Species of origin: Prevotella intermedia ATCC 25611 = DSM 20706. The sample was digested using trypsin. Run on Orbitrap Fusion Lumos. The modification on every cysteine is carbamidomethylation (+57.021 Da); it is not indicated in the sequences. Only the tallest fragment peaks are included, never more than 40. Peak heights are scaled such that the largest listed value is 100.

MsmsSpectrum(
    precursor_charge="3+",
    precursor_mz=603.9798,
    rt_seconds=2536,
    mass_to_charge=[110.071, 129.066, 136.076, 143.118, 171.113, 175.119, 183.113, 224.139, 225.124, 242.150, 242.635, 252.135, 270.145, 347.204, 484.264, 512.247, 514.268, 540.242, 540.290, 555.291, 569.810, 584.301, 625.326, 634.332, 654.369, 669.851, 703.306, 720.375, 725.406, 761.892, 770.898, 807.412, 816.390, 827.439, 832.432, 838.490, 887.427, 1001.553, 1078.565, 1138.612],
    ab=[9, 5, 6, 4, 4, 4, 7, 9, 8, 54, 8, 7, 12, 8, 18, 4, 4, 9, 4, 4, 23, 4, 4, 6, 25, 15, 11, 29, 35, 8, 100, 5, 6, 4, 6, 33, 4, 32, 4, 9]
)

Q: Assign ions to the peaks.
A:
ion	m/z
y1	175.119
y3	347.204
y4	484.264
y4++	242.635
y6	654.369
y7	725.406
y8	838.490
y9	1001.553
y10	1138.612
y10++	569.810
y11++	634.332
y12++	669.851
y13++	720.375
y14++	770.898
y14+++	514.268
y15++	827.439
b2	270.145
y11-H2O++	625.326
y14-H2O++	761.892
b2-H2O	252.135
a1	129.066
a2	242.150
int GI-CO	143.118
int GI	171.113
imm H	110.071
imm Y	136.076

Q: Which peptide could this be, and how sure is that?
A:
1) [+42.0106]-NITTAEHYLAGIHATR, 0.85